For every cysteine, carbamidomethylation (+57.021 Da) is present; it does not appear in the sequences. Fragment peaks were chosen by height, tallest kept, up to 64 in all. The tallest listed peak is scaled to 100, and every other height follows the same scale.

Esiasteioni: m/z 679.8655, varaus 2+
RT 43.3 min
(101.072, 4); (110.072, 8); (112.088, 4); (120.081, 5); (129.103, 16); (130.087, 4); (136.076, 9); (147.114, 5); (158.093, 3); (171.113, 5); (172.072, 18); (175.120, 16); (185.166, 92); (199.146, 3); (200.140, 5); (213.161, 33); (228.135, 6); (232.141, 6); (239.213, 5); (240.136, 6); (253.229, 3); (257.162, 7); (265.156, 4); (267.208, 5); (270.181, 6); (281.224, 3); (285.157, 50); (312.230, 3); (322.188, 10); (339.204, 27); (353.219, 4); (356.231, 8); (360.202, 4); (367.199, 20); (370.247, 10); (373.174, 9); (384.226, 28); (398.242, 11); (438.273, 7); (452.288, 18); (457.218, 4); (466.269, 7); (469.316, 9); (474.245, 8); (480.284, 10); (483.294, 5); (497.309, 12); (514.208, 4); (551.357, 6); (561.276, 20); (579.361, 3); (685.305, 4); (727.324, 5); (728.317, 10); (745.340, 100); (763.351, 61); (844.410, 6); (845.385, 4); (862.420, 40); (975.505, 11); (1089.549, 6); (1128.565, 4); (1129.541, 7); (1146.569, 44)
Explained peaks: [(101.072, "immonium Q"), (112.088, "immonium R-17"), (158.093, "y1-17"), (171.113, "int(IG)"), (172.072, "int(GN)"), (175.120, "y1"), (185.166, "a2"), (200.140, "int(NL-28)"), (213.161, "b2"), (228.135, "int(NL)"), (232.141, "y2"), (270.181, "b3"), (285.157, "int(IGN)"), (356.231, "a4"), (360.202, "y3"), (367.199, "b4-17"), (373.174, "y6-18^2+"), (384.226, "b4"), (398.242, "int(IGNL)"), (457.218, "y4-17"), (469.316, "a5"), (474.245, "y4"), (480.284, "b5-17"), (497.309, "b5"), (561.276, "y5"), (745.340, "y6-18"), (763.351, "y6"), (844.410, "y7-18"), (862.420, "y7"), (975.505, "y8"), (1089.549, "y9"), (1128.565, "y10-18"), (1129.541, "y10-17"), (1146.569, "y10")]
What it could be:
1. VIGNLVW(ox)SNQGR (0.90)
PTMs: oxidation on W7
Theoretical neutral mass: 1357.7102 Da
Precursor error: +4.6 ppm
Share of listed intensity explained: 76%
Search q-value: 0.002
Observed mass: 1357.716 Da

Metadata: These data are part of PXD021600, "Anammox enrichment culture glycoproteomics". Species in the dataset: Candidatus Kuenenia stuttgartensis and Candidatus Brocadia sapporoensis. Sample conditions: material: enrichment culture biomass. The proteins underwent trypsin digestion. The instrument in this experiment was Q Exactive; ions were fragmented by HCD.